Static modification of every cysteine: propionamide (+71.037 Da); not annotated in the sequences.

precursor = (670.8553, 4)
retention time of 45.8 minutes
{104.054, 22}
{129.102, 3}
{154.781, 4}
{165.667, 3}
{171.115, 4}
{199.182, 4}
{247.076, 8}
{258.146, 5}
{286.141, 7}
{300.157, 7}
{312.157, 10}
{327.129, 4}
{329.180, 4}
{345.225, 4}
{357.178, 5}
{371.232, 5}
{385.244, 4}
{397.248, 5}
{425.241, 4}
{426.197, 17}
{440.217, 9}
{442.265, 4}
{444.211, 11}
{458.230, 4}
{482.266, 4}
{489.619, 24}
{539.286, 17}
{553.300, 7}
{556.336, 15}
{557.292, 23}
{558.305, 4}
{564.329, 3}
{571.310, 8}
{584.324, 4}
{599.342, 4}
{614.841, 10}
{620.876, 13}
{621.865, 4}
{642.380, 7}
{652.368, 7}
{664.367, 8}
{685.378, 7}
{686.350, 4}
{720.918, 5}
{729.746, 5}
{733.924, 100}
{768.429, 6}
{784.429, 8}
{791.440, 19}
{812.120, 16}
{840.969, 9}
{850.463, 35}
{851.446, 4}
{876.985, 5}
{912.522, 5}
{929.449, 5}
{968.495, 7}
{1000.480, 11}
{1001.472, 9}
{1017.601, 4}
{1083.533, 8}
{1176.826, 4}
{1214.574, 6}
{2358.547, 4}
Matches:
- MDMNRPLAAVDPEIARAIELELGR (probable)
Modifications: none
Monoisotopic mass: 2679.3836 Da
Cleavages seen: 10 of 23
From protein: Serine hydroxymethyltransferase (glyA, A0A1M6HMU9)
Observed mass: 2679.392 Da
Marked peaks: 104.05 is immonium M, 171.12 is int. AV, 247.08 is b2, 286.14 is int. AVD, 300.16 is int. ELG, 312.16 is int. VDP, 345.23 is y3, 357.18 is int. AAVD, 489.62 is y13³⁺, 564.33 is y10²⁺, 620.88 is y11²⁺, 733.92 is y13²⁺, 768.43 is y21³⁺, 791.44 is y14²⁺, 812.12 is y22³⁺, 840.97 is y15²⁺, 850.46 is y23³⁺, 929.45 is b8, 1000.48 is b9, 1214.57 is b11

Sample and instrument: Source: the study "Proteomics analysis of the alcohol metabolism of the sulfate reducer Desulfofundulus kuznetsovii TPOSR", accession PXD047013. The sample is from Desulfofundulus sp. TPOSR. Conditions of this sample: strain: TPOSR (DSM 110707); genome: GCF_011393055.1; material: cells; treatment: lactate (20 mM) as electron donor; time: mid-exponential phase. The proteins had been digested by trypsin. Fragmentation by HCD; spectra measured on Orbitrap Exploris 480.